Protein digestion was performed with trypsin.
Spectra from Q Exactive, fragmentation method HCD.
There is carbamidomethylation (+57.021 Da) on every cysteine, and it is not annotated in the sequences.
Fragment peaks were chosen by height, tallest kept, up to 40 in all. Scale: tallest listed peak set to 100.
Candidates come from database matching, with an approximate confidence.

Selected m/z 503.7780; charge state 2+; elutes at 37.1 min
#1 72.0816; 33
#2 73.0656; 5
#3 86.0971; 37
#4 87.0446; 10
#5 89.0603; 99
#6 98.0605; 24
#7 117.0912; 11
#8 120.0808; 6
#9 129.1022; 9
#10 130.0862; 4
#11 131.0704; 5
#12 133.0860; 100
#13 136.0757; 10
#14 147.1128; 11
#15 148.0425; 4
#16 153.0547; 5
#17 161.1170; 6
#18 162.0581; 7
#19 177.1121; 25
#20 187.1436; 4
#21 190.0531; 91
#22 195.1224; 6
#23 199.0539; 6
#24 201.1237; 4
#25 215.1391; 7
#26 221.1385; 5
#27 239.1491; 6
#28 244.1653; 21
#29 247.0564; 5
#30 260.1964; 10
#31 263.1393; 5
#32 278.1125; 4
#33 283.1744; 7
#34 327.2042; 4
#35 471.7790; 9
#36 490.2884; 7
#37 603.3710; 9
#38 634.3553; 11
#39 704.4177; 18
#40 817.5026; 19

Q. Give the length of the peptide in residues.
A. It has 8 residues.

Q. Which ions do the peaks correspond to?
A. y1 = 147.1128 | y2 = 260.1964 | y4 = 490.2884 | y5 = 603.3710 | y6 = 704.4177 | y7 = 817.5026 | b1 = 190.0531 | y1-H2O = 129.1022 | y1-NH3 = 130.0862 | a1 = 162.0581 | p-CH4SO++ = 471.7790 | imm L/I = 86.0971

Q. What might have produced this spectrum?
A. (ac)-M(ox)ITLTELK
Confidence in the match: very high, 99%

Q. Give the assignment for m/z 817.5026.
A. Identity of m/z 817.5026: y7 - the last 7 residues (ITLTELK), charge 1+.

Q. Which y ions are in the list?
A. y1, y2, y4, y5, y6 and y7.

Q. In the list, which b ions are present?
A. b1.